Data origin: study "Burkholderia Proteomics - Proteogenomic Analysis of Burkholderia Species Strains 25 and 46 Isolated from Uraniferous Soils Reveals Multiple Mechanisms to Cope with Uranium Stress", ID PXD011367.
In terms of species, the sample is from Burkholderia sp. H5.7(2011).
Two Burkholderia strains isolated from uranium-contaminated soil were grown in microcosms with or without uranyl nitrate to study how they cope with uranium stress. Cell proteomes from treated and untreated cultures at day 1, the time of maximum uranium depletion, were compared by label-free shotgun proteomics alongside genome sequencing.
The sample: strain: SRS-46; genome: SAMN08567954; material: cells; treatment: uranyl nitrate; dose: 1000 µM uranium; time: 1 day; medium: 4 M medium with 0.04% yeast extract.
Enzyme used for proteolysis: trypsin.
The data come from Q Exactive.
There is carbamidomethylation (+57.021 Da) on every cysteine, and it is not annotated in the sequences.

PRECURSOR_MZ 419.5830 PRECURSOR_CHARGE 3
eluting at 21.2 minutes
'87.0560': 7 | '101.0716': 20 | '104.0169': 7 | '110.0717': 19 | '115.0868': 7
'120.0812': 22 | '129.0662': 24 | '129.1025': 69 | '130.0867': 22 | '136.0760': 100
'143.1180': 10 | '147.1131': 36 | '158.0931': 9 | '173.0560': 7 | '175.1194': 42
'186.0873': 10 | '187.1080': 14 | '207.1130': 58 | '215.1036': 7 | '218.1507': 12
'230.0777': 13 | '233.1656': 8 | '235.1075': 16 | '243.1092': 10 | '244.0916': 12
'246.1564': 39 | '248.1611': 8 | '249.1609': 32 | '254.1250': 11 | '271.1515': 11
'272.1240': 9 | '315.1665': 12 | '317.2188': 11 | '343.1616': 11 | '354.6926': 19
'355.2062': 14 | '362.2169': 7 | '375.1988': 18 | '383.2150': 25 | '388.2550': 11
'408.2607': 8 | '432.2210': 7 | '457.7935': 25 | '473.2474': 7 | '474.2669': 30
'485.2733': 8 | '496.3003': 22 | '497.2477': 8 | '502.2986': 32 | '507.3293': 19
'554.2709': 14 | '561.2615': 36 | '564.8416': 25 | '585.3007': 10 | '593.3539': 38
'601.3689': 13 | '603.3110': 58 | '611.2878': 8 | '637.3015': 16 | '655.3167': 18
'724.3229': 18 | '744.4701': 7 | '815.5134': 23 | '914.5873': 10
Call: AGDVVAIREKAK
Match confidence: very high
Formula: C54H97N17O17
Precursor mass error: +1.9 ppm
Explained intensity: 32%
Cleavages seen: 8 of 11
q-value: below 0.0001
Precursor neutral mass: 1255.727 Da
Stretches of unproven order: I7-K10
Peak labels: 129.1025 = y(1)-H2O, 593.3539 = y(11)++, 147.1131 = y(1), 564.8416 = y(10)++, 383.2150 = b(8)-NH3++, 457.7935 = y(8)++, 129.0662 = b(2), 815.5134 = y(7), 130.0867 = y(1)-NH3, 101.0716 = a(2), 507.3293 = y(9)++, 315.1665 = a(4), 218.1507 = y(2), 244.0916 = b(3), 343.1616 = b(4), 914.5873 = y(8), 272.1240 = GDV internal, 408.2607 = y(7)++, 744.4701 = y(6)